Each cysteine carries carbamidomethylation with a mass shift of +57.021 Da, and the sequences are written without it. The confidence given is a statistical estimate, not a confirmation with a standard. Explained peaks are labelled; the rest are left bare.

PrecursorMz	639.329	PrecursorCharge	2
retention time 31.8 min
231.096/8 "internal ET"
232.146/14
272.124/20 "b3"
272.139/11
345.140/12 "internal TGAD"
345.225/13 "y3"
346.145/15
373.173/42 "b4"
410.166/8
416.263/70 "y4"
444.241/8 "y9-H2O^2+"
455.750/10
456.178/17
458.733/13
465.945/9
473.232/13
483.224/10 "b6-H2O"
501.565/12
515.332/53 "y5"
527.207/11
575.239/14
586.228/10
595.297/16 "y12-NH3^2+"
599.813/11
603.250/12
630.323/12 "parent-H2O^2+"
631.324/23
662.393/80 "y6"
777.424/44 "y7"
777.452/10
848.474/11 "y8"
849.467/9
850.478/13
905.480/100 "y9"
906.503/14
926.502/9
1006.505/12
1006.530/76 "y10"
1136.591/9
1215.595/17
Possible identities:
1. AAETGADFVALGR 99%
PTMs: none
Theoretical neutral mass: 1276.6412 Da
Explained intensity: 66%
Protein: Hypothetical thiamine-phosphate pyrophosphorylase (BruAb1_1692, Q57BH3)
Location: 181-193
Precursor neutral mass: 1276.643 Da

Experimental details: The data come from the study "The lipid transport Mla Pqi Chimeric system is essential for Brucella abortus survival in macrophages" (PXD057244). The sample material stems from Brucella abortus. Recorded for this sample: material: cell lysate; extract: Strep-tag affinity pull-down of MpcA (MagStrep XT beads). The peptides come from proteins digested with trypsin. Instrument for these spectra: timsTOF Pro.